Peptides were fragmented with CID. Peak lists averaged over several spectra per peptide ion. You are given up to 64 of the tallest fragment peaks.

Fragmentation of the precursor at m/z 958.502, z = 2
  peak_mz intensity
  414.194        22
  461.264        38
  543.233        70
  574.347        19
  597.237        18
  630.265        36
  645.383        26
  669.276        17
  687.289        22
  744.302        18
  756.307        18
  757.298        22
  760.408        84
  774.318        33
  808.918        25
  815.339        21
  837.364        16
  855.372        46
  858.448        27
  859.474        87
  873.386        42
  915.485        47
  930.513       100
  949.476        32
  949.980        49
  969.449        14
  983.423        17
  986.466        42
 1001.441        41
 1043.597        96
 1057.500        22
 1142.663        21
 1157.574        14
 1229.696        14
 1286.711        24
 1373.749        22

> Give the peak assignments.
[(414.194, "b4"), (461.264, "y4"), (543.233, "b5"), (574.347, "y5"), (630.265, "b6"), (645.383, "y6"), (669.276, "b7-H2O"), (687.289, "b7"), (756.307, "b8-H2O"), (757.298, "b8-NH3"), (760.408, "y7"), (774.318, "b8"), (808.918, "y16++"), (855.372, "b9-H2O"), (858.448, "y17++"), (859.474, "y8"), (873.386, "b9"), (930.513, "y9"), (949.476, "p-H2O++"), (949.980, "p-NH3++"), (969.449, "b10-NH3"), (986.466, "b10"), (1043.597, "y10"), (1057.500, "b11"), (1142.663, "y11"), (1229.696, "y12"), (1286.711, "y13"), (1373.749, "y14")]

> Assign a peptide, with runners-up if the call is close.
AEVNESGSVLAVDALSQVK
Confidence: high, 99%

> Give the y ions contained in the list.
y4, y5, y6, y7, y8, y9, y10, y11, y12, y13, y14, y16 and y17.

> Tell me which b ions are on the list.
b4, b5, b6, b7, b8, b9, b10 and b11.

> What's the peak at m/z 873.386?
The peak at m/z 873.386 is b9: the first 9 residues (AEVNESGSV), charge 1+.